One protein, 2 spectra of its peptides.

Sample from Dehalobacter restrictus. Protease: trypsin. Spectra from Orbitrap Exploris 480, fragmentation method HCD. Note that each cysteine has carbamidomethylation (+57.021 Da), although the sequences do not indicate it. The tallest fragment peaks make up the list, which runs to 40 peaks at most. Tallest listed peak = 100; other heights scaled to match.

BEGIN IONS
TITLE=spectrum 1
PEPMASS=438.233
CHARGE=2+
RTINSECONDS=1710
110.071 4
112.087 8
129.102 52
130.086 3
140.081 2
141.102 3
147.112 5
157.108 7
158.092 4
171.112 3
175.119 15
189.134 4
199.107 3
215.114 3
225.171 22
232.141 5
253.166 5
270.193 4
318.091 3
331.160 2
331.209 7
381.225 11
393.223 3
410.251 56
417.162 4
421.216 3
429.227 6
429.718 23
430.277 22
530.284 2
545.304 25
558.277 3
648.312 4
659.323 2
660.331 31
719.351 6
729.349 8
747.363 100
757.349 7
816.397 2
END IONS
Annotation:
y7: 747.363
y6: 660.331
y5: 545.304
precursor-NH3 2+: 429.718
y4: 430.277
y1: 175.119
immonium R-NH3: 112.087
y7-H2O: 729.349
y1-H2O: 157.108
y3: 331.209
precursor-H2O 2+: 429.227
y2: 232.141
y1-NH3: 158.092
int SDDV: 417.162
int SDD: 318.091
y2-NH3: 215.114
b2-NH3: 199.107
b3: 331.160
Suggested sequence: KSDDVVGR - very high, 99%

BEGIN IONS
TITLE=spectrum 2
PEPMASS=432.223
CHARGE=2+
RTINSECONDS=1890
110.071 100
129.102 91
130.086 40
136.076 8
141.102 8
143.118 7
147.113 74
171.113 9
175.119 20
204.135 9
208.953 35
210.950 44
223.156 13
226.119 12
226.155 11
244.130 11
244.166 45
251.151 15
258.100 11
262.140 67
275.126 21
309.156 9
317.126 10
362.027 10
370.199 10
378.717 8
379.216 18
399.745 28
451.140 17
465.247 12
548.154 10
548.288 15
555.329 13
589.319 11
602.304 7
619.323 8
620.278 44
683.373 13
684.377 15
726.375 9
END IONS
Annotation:
immonium H: 110.071
y1-H2O: 129.102
y1: 147.113
y2: 262.140
y1-NH3: 130.086
b2: 275.126
int HLVD: 465.247
y5: 589.319
y2-H2O: 244.130
b3-H2O: 370.199
y6: 726.375
b5: 602.304
Suggested sequence: HHLVDDK - high, 95%

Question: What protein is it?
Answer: DNA-directed RNA polymerase subunit beta (rpoB, A0A857DHC9).

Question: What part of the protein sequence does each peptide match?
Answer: HHLVDDK (943-949), KSDDVVGR (1001-1008).

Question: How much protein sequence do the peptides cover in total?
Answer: Residue count: 15 covered of 1146 total (1%).